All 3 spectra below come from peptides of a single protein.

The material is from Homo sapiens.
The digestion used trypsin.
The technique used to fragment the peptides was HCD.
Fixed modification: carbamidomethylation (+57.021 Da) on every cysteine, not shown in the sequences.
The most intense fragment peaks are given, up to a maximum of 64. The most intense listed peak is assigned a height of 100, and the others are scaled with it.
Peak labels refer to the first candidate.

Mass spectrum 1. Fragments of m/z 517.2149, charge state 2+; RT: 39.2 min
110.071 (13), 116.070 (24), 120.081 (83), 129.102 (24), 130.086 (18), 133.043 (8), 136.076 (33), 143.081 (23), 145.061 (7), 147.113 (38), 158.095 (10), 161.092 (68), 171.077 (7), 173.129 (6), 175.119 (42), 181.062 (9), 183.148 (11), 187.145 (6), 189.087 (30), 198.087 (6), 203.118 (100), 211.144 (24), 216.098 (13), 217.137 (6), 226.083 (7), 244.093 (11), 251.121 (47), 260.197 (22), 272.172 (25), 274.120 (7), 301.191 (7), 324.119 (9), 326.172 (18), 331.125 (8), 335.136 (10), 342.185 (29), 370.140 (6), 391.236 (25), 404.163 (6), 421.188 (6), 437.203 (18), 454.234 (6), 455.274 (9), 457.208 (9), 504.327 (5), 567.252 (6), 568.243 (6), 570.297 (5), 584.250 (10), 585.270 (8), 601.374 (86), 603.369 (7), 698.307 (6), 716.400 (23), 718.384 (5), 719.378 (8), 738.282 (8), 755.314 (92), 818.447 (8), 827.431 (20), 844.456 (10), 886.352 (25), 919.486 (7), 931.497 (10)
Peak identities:
120.081 → F immonium
136.076 → Y immonium
175.119 → y1
251.121 → a2
335.136 → internal GNY
404.163 → y3-NH3
421.188 → y3
584.250 → y4
738.282 → y6-NH3
755.314 → y6
886.352 → y7
Sequence: FMGNYMDR 0.98

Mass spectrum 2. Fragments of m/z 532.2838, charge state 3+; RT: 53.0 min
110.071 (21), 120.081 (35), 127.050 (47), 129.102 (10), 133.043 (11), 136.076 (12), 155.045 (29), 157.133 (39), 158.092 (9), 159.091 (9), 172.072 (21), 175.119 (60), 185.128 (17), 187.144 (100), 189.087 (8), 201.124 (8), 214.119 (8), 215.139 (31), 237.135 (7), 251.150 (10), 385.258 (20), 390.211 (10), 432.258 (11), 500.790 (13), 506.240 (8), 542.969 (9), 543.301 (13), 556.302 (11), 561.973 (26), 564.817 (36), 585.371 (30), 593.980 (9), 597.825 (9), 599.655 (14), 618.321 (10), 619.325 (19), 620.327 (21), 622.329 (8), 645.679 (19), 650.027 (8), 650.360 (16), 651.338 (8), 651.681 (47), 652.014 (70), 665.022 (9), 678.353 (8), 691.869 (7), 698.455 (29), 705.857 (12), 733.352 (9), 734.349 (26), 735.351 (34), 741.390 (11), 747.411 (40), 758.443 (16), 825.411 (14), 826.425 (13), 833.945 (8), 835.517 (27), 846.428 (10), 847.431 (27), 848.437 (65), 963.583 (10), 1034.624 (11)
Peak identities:
110.071 → H immonium
133.043 → C(cam) immonium
157.133 → a2
158.092 → y1-NH3
175.119 → y1
185.128 → b2
385.258 → y3
585.371 → y5
597.825 → y10 2+
698.455 → y6
705.857 → y12 2+
741.390 → y13 2+
835.517 → y7
963.583 → y8
1034.624 → y9
Sequence: LASECAQHLSLPLR 0.99

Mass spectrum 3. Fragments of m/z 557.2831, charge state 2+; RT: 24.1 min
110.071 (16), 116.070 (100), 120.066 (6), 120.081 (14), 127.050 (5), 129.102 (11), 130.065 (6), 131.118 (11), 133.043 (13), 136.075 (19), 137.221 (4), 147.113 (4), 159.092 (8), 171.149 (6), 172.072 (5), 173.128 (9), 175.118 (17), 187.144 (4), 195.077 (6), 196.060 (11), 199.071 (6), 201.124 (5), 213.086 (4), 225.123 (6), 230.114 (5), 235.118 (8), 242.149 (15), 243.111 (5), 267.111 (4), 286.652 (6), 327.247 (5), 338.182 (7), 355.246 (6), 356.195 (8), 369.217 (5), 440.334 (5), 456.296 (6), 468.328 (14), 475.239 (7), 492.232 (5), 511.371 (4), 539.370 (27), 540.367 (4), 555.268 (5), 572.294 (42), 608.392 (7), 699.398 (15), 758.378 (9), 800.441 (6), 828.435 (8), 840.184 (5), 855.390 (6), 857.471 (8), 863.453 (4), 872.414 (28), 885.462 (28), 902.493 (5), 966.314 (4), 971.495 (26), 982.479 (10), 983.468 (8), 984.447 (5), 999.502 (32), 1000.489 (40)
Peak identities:
110.071 → H immonium
136.075 → Y immonium
159.092 → W immonium
175.118 → y1
225.123 → b2-NH3
242.149 → b2
286.652 → y4 2+
338.182 → y2
356.195 → b3
475.239 → y3
492.232 → y7-NH3 2+
555.268 → y4-NH3
572.294 → y4
758.378 → y5
855.390 → y6-NH3
872.414 → y6
1000.489 → y7
Sequence: IQNWPHYR 0.99

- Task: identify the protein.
  Peptidoglycan recognition protein 1 (PGLYRP1, O75594).

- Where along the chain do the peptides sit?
  LASECAQHLSLPLR (42-55), FMGNYMDR (131-138), IQNWPHYR (187-194).

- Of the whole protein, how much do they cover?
  In residues: 30 of 196, or 15%.